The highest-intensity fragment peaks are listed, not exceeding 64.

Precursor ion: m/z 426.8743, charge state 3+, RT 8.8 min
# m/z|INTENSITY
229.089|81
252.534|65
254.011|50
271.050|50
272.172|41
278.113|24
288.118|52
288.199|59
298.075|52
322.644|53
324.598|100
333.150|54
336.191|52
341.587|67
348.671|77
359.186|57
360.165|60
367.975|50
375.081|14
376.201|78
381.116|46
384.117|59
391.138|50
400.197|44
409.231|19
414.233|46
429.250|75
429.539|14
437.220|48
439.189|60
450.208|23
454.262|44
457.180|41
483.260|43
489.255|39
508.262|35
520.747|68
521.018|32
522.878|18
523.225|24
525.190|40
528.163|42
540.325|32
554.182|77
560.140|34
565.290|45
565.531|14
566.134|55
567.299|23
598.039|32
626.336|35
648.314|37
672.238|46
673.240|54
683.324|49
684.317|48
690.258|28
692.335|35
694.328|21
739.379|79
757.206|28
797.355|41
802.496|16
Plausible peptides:
  (-17.03)-QKLEDDSAHPR [0.90]
Elemental formula: C53H83N17O20
Calculated monoisotopic mass: 1277.6000 Da
Precursor error: +0.8 ppm
Backbone bonds with an ion: 4 of 10
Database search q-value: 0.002
From protein: Two-component response regulator kdpE (kdpE, A0A0H3C8M3)
Location: 205-215
Taxon: Caulobacter vibrioides
Measured neutral mass: 1277.601 Da
Annotated peaks:
272.172: y2
409.231: y3
567.299: y5
797.355: y7
333.150: y6-NH3²⁺
336.191: b3-NH3

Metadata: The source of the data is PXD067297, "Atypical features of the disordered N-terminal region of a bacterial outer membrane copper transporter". Derived from Caulobacter vibrioides NA1000. Recorded for this sample: strain: NA1000; medium: PYE. Protein digestion was performed with trypsin. Measurements were performed with timsTOF Pro as the instrument.